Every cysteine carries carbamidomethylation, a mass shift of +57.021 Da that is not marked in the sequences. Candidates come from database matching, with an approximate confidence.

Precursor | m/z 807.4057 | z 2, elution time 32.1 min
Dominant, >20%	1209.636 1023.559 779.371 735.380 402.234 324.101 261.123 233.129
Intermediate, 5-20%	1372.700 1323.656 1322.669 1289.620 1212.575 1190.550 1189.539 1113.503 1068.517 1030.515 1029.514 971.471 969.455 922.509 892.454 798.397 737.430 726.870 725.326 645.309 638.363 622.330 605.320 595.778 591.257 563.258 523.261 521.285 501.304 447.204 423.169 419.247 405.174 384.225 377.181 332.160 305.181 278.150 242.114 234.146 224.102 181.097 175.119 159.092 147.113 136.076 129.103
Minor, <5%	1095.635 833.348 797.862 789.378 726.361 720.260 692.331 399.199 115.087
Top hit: GSPYWTNAVHVPASK 99%
Elemental formula: C74H108N20O21
Share of listed intensity explained: 62%
Bond coverage: 12 of 14
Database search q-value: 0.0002
Fragment ions:
129.103: y1-H2O
136.076: imm Y
147.113: y1
159.092: imm W
224.102: b3-H2O
233.129: PY-CO internal
234.146: y2
242.114: b3
261.123: PY internal
305.181: y3
377.181: a4
384.225: y4-H2O
402.234: y4
405.174: b4
447.204: PYW internal
501.304: y5
563.258: a5
591.257: b5
605.320: y11^2
638.363: y6
726.870: y13-NH3^2
735.380: y13^2
737.430: y7
798.397: parent-H2O^2
922.509: y9
1023.559: y10
1113.503: b10
1209.636: y11
1212.575: b11
1372.700: y12
Probably co-isolated: YCVCHLSTGDMLR (2+, m/z 806.36): y1 175.119, b2 324.101, b3 423.169, b5 720.260, y7 779.371, b6 833.348, y8 892.454, y9 1029.514, y10 1189.539

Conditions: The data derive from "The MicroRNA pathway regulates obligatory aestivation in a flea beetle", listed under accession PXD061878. organism=Psylliodes chrysocephalus. Whole bodies of four females pooled, urea/thiourea extraction, chloroform/methanol precipitation, trypsin digestion in RapiGest, C18 StageTip cleanup; nano-LC reversed phase on Q Exactive HF, data-dependent top-10 HCD, label-free quantification in MaxQuant. The proteins underwent trypsin digestion. Fragmentation used: HCD.